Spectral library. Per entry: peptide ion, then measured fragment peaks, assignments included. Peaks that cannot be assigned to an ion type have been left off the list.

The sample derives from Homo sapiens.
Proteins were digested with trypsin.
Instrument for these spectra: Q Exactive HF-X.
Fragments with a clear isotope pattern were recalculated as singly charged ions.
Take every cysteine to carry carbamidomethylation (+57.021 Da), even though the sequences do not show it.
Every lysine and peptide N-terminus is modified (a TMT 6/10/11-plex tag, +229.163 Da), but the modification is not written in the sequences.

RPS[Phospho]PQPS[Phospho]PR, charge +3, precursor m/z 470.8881
112.09 76 imm(R-NH3)
158.09 59 y1-NH3
175.12 340 y1
193.64 89 b1++
226.12 77 internal PQ
230.17 143 whole tag
242.17 152 b2++
255.15 81 y2-NH3
272.17 678 y2
325.67 31 b3++
386.27 62 b1
438.25 350 y4-H3PO4
552.35 999 b3-H3PO4
622.33 38 a3
649.40 196 b4-H3PO4
663.36 229 y6-H3PO4
777.46 284 b5-H3PO4
847.44 94 a5
875.44 110 b5
Certainty: 99%

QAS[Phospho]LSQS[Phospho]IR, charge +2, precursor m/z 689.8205
101.07 59 imm(Q)
112.09 117 imm(R-NH3)
158.09 180 y1-NH3
175.12 835 y1
230.17 999 whole tag
271.17 88 y2-NH3
288.20 456 y2
330.23 249 a1
357.23 107 y3-H3PO4
358.23 546 b1
401.27 75 a2
429.27 191 b2
485.28 90 y4-H3PO4
498.29 280 b3-H3PO4
572.32 116 y5-H3PO4
611.37 256 b4-H3PO4
685.40 146 y6-H3PO4
698.41 207 b5-H3PO4
Certainty: 90%
Other possibilities: QASLS[Phospho]QS[Phospho]IR [5%]

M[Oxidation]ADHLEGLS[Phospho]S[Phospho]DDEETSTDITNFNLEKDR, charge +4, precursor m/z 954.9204
102.06 68 imm(E)
110.07 405 imm(H)
120.08 56 imm(F)
175.12 519 y1
230.17 273 whole tag
290.15 53 y2
300.16 109 internal LEG
499.27 479 b3-CH4SO
563.27 257 b3
636.33 929 b4-CH4SO
647.41 134 y3
672.34 754 a4
682.32 68 b4-H2O
700.33 999 b4
749.42 284 b5-CH4SO
776.45 53 y4
785.42 158 a5
813.41 313 b5
878.46 372 b6-CH4SO
914.46 51 a6
935.48 573 b7-CH4SO
942.46 322 b6
981.47 89 b7-H2O
999.48 649 b7
1048.57 90 b8-CH4SO
1084.57 103 a8
1112.56 84 b8
1150.65 115 y7
1181.59 61 b9-H3PO4
1264.69 149 y8
1365.74 304 y9
1460.80 55 y10-H2O
1478.82 529 y10
1593.85 175 y11
1694.90 181 y12
1781.93 345 y13
1864.96 70 y14-H2O
1882.98 393 y14
1994.01 105 y15-H2O
2012.02 177 y15
2123.05 132 y16-H2O
2141.06 156 y16
2256.09 139 y17
Certainty: 98%